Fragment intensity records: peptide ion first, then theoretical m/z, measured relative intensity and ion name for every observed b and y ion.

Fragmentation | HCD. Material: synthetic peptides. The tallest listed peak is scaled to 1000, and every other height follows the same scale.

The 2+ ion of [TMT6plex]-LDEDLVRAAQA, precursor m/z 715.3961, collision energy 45
mz=218.114 int=60 y2
mz=289.151 int=20 y3
mz=343.254 int=200 b1
mz=458.281 int=360 b2
mz=516.289 int=80 y5
mz=535.806 int=40 b7²⁺
mz=587.324 int=100 b3
mz=615.357 int=50 y6
mz=702.351 int=1000 b4
mz=728.441 int=310 y7
mz=815.435 int=340 b5
mz=843.468 int=60 y8
mz=914.503 int=90 b6
mz=972.511 int=100 y9
mz=1087.538 int=30 y10

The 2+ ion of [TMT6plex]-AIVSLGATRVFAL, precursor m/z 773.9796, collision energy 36
mz=132.102 int=30 y1
mz=203.139 int=70 y2
mz=301.207 int=1000 b1
mz=350.207 int=30 y3
mz=414.291 int=780 b2
mz=513.360 int=430 b3
mz=549.845 int=340 b9²⁺
mz=599.379 int=110 b10²⁺
mz=600.392 int=290 b4
mz=605.377 int=40 y5
mz=672.914 int=190 b11²⁺
mz=706.425 int=30 y6
mz=708.432 int=170 b12²⁺
mz=713.476 int=170 b5
mz=770.497 int=190 b6
mz=777.462 int=40 y7
mz=834.483 int=210 y8
mz=841.534 int=180 b7
mz=942.582 int=60 b8
mz=947.567 int=100 y9
mz=1034.599 int=310 y10
mz=1133.668 int=340 y11
mz=1246.752 int=240 y12

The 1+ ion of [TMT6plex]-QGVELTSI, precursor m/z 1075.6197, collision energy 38
mz=219.134 int=10 y2
mz=358.229 int=490 b1
mz=415.250 int=670 b2
mz=514.319 int=540 b3
mz=643.361 int=1000 b4
mz=756.445 int=260 b5
mz=857.493 int=110 b6
mz=944.525 int=40 b7

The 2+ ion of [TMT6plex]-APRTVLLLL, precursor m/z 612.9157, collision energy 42
mz=132.102 int=160 y1
mz=245.186 int=310 y2
mz=301.207 int=370 b1
mz=328.208 int=190 b4²⁺
mz=377.742 int=290 b5²⁺
mz=434.284 int=940 b6²⁺
mz=490.826 int=1000 b7²⁺
mz=547.368 int=330 b8²⁺
mz=554.361 int=50 b3
mz=655.409 int=50 b4
mz=754.477 int=150 b5
mz=867.561 int=420 b6
mz=924.624 int=300 y8
mz=980.645 int=330 b7

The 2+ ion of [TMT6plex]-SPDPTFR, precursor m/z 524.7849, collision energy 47
mz=175.119 int=390 y1
mz=317.202 int=410 b1
mz=322.187 int=70 y2
mz=423.235 int=20 y3
mz=520.288 int=1000 y4
mz=529.282 int=640 b3
mz=626.335 int=40 b4
mz=727.382 int=20 b5

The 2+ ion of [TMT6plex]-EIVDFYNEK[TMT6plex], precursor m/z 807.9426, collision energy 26
mz=359.213 int=530 b1
mz=376.276 int=380 y1
mz=472.297 int=470 b2
mz=505.318 int=140 y2
mz=571.365 int=380 b3
mz=619.361 int=230 y3
mz=686.392 int=1000 b4
mz=782.425 int=230 y4
mz=833.461 int=220 b5
mz=929.493 int=860 y5
mz=996.524 int=170 b6
mz=1044.520 int=470 y6
mz=1110.567 int=70 b7
mz=1143.588 int=430 y7
mz=1239.609 int=220 b8
mz=1256.672 int=260 y8

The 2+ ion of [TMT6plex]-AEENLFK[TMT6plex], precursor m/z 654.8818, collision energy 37
mz=301.207 int=700 b1
mz=376.276 int=1000 y1
mz=430.250 int=710 b2
mz=523.344 int=920 y2
mz=559.292 int=610 b3
mz=636.428 int=380 y3
mz=673.335 int=930 b4
mz=750.471 int=420 y4
mz=786.419 int=770 b5
mz=879.514 int=360 y5
mz=933.488 int=420 b6
mz=1008.556 int=350 y6

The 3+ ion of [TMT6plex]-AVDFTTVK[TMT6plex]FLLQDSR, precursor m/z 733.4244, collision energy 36
mz=175.119 int=90 y1
mz=262.151 int=1000 y2
mz=301.207 int=130 b1
mz=377.178 int=20 y3
mz=400.276 int=70 b2
mz=505.237 int=20 y4
mz=515.303 int=250 b3
mz=618.321 int=30 y5
mz=660.900 int=150 b8²⁺
mz=662.371 int=50 b4
mz=667.903 int=20 y9²⁺
mz=718.427 int=30 y10²⁺
mz=731.405 int=30 y6
mz=734.434 int=310 b9²⁺
mz=763.419 int=40 b5
mz=768.951 int=30 y11²⁺
mz=790.976 int=130 b10²⁺
mz=842.485 int=140 y12²⁺
mz=847.518 int=80 b11²⁺
mz=864.466 int=40 b6
mz=878.473 int=60 y7
mz=899.999 int=40 y13²⁺
mz=911.548 int=40 b12²⁺
mz=949.533 int=50 y14²⁺
mz=963.535 int=40 b7
mz=969.061 int=440 b13²⁺
mz=1012.577 int=60 b14²⁺
mz=1235.731 int=30 y8
mz=1536.895 int=10 y11

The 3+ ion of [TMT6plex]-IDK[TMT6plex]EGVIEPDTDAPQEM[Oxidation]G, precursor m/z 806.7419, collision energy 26
mz=223.075 int=74 y2
mz=352.117 int=74 y3
mz=577.229 int=333 y5
mz=607.381 int=37 b7²⁺
mz=671.903 int=222 b8²⁺
mz=777.943 int=74 b10²⁺
mz=885.980 int=370 b12²⁺
mz=921.498 int=1000 b13²⁺
mz=1034.054 int=111 b15²⁺
mz=1098.575 int=74 b16²⁺

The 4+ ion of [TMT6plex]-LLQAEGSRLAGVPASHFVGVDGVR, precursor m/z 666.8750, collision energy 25
mz=331.209 int=250 y3
mz=493.264 int=250 y9²⁺
mz=602.326 int=500 y6
mz=606.346 int=750 b16³⁺
mz=655.369 int=1000 b17³⁺
mz=688.391 int=750 b18³⁺
mz=701.394 int=750 y7
mz=712.925 int=250 b12²⁺
mz=778.764 int=500 b21³⁺
mz=840.486 int=750 b15²⁺
mz=841.498 int=250 b6
mz=848.462 int=500 y8